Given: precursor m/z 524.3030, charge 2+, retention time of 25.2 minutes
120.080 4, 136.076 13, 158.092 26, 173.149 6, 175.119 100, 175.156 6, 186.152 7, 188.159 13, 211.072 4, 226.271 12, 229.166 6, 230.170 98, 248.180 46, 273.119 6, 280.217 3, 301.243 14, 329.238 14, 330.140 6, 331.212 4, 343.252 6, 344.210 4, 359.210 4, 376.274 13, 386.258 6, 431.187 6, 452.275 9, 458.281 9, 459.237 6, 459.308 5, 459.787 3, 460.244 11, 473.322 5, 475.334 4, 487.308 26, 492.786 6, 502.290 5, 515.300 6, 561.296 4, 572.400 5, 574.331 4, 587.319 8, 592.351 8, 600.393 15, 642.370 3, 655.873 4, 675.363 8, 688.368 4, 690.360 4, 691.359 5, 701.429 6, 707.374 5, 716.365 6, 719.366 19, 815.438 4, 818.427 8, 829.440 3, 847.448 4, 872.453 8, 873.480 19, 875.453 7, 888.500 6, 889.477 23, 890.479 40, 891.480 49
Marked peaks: [(158.092, "y1-NH3"), (175.119, "y1"), (230.170, "cleaved tag"), (273.119, "y2-NH3"), (301.243, "a1"), (329.238, "b1"), (330.140, "y3-NH3"), (386.258, "b2"), (431.187, "y4-NH3"), (459.308, "a3"), (487.308, "b3"), (515.300, "parent-H2O(2+)"), (561.296, "y5"), (600.393, "b4"), (701.429, "b5"), (719.366, "y7"), (873.480, "b7")]
Proposed sequence: [+229.1629]-VGTITGDR
Estimated confidence: firm
Modifications: a TMT 6/10/11-plex tag on the N-terminus | Calculated mass: 1046.5923 Da | Bonds covered: 6 of 7 | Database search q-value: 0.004 | From protein: Phosphoribosylformylglycinamidine synthase (PFAS, O15067) | Position in protein: 589-596 | Cleavage: one end was not made by the enzyme | Order not fixed by the main ion series: G6-D7

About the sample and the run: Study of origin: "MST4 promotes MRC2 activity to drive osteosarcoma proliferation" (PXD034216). The specimen is from Homo sapiens. Experimental condition: strain: SaOS-2; material: osteosarcoma cells; tmt mix: MST4 overexpression and empty vector control, three replicates each. Enzymatic digestion was performed using trypsin. Run on Orbitrap Fusion, fragmented with HCD.